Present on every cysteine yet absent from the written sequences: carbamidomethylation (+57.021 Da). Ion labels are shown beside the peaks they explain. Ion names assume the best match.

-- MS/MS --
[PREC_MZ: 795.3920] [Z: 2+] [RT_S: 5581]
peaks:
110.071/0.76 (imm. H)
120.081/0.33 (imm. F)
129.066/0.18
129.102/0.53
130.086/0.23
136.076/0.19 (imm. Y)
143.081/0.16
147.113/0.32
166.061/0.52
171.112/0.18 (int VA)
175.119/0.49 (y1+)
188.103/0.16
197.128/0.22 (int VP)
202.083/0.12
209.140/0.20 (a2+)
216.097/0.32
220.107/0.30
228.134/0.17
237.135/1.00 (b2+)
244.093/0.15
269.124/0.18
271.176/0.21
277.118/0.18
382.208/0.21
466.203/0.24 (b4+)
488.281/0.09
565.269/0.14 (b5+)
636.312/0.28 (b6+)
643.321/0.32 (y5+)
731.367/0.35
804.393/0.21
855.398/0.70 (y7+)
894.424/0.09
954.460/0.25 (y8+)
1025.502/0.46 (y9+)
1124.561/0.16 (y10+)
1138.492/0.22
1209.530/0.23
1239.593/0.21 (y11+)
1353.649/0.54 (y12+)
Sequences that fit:
1. VHNDVAVPDFSAYR - confident, 99%
Mods: none
Calculated monoisotopic mass: 1588.7634 Da
Mass error: +3.8 ppm
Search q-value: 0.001
Peptide ends: one end was not made by the enzyme

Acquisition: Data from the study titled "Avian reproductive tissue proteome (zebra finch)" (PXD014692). Sample: Taeniopygia guttata. Conditions of this sample: run type: fraction series; extract: RIPA buffer protein extract, SDS-PAGE in-gel tryptic digest. Protease used: trypsin. Mass spectrometer: Q Exactive. Fragmentation method: HCD.